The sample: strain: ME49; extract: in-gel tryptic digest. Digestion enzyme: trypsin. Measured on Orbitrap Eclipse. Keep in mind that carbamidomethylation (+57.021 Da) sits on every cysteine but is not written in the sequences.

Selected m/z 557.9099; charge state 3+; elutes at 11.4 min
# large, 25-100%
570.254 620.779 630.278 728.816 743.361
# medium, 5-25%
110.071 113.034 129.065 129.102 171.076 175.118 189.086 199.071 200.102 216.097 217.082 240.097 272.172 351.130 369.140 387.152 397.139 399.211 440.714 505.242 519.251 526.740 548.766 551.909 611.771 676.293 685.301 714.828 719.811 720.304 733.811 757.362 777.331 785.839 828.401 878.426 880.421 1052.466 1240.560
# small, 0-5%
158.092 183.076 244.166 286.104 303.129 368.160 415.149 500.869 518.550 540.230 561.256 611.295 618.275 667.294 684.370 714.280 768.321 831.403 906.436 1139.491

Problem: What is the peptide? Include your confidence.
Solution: TNSETSGDHIACSHR, confident, 99%

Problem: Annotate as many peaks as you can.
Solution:
* 175.118 = y1+
* 399.211 = y3+
* 630.278 = y5+
* 743.361 = y6+
* 880.421 = y7+
* 440.714 = y7++
* 1052.466 = y9+
* 526.740 = y9++
* 1139.491 = y10+
* 570.254 = y10++
* 1240.560 = y11+
* 620.779 = y11++
* 685.301 = y12++
* 728.816 = y13++
* 785.839 = y14++
* 216.097 = b2+
* 303.129 = b3+
* 158.092 = y1-NH3+
* 611.771 = y11-H2O++
* 676.293 = y12-H2O++
* 719.811 = y13-H2O++
* 720.304 = y13-NH3++
* 777.331 = y14-NH3++
* 199.071 = b2-NH3+
* 286.104 = b3-NH3+
* 415.149 = b4-NH3+
* 551.909 = precursor-H2O+++
* 171.076 = internal TS-H2O
* 189.086 = internal TS
* 217.082 = internal SE
* 110.071 = imm(H)

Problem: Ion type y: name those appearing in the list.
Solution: y1, y3, y5, y6, y7, y9, y10, y11, y12, y13 and y14.

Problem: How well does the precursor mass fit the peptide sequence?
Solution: Theoretical m/z 557.9095; mass error +0.7 ppm.